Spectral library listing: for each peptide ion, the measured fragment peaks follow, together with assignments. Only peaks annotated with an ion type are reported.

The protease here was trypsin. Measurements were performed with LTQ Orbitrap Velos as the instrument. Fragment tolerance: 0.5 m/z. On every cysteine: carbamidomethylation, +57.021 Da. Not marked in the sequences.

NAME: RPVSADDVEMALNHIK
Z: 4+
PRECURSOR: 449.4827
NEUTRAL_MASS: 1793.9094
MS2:
    254.14;38.3 [b2]
    353.27;17.0 [b3]
    371.33;14.0 [b7^2]
    440.11;54.4 [b4]
    478.14;38.9 [y8^2]
    485.32;8.5 [b9^2]
    511.20;13.1 [y4 or b5]
    514.81;100.0 [y14^3]
    527.68;13.7 [y9^2]
    585.46;38.4 [y10^2]
    642.99;77.6 [y11^2 or b12^2]
    678.44;38.3 [y12^2]
    712.98;7.4 [y13-H2O^2]
ID confidence: almost certain, 99%

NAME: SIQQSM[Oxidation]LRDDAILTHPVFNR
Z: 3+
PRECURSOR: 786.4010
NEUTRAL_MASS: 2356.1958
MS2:
    584.51;16.4 [y10^2]
    615.35;7.3 [y5-NH3]
    631.46;11.2 [b11^2]
    632.35;100.0 [y5]
    633.38;44.6 [y5 iso1]
    744.54;7.6 [b13^2]
    768.48;45.0 [y13-H2O^2]
    769.43;60.5 [y6]
    770.46;28.1 [y6 iso1]
    854.56;19.4 [b15-H2O^2]
    863.64;15.6 [b15^2]
    870.40;32.6 [y7]
    871.47;16.1 [y7 iso1]
    983.51;17.0 [y8]
    984.61;12.9 [y8 iso1]
    1015.17;8.0 [y17^2]
    1190.56;9.4 [b10]
ID confidence: almost certain, 99%

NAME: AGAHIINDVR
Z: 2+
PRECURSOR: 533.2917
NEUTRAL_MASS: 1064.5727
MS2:
    175.08;6.3 [y1]
    274.19;87.4 [y2]
    337.20;9.2 [b4]
    422.30;6.8 [a5]
    433.88;21.2 [y7^2]
    450.24;25.2 [b5]
    451.38;7.0 [b5 iso1]
    469.53;10.7 [y8^2]
    563.33;7.8 [b6]
    616.37;28.9 [y5]
    617.37;7.9 [y5 iso1]
    729.43;17.7 [y6]
    730.43;8.4 [y6 iso1]
    775.36;6.6 [b8-NH3]
    792.40;100.0 [b8]
    793.40;36.7 [b8 iso1]
ID confidence: almost certain, 99%

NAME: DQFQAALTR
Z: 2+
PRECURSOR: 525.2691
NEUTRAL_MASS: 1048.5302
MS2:
    227.05;11.2 [b2-NH3]
    244.13;45.4 [b2]
    276.19;29.8 [y2]
    389.28;35.3 [y3]
    391.24;21.8 [b3]
    403.95;16.8 [y7^2]
    460.38;43.6 [y4]
    461.40;9.8 [y4 iso1]
    531.38;54.1 [y5]
    532.37;12.8 [y5 iso1]
    590.31;27.9 [b5]
    591.36;10.6 [b5 iso1]
    643.37;10.0 [b6-H2O]
    659.46;46.2 [y6]
    660.41;16.6 [y6 iso1]
    661.37;18.1 [b6]
    774.41;18.7 [b7]
    806.50;100.0 [y7]
    807.49;38.7 [y7 iso1]
ID confidence: almost certain, 99%

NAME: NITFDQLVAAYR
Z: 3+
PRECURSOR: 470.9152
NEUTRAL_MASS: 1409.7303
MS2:
    175.06;3.9 [y1]
    200.07;12.1 [a2]
    228.08;13.4 [b2]
    290.24;16.1 [y5^2]
    338.06;12.6 [y2]
    346.74;6.5 [y6^2]
    409.22;27.8 [y3]
    410.26;7.1 [y3 iso1]
    416.78;32.5 [b7^2]
    458.25;10.4 [b4-H2O]
    459.20;17.5 [b4-NH3 or y8-H2O^2]
    480.22;100.0 [y4]
    481.21;18.9 [y4 iso1]
    501.64;16.4 [b9^2]
    537.38;11.7 [b10^2]
    541.96;4.5 [y9^2]
    579.27;34.2 [y5]
    580.25;9.2 [y5 iso1]
    592.42;45.5 [y10^2]
    618.93;9.3 [b11^2]
    719.35;19.1 [b6]
    720.38;4.9 [b6 iso1]
    815.37;5.5 [b7-NH3]
    832.33;45.1 [b7]
    833.33;17.3 [b7 iso1]
ID confidence: almost certain, 99%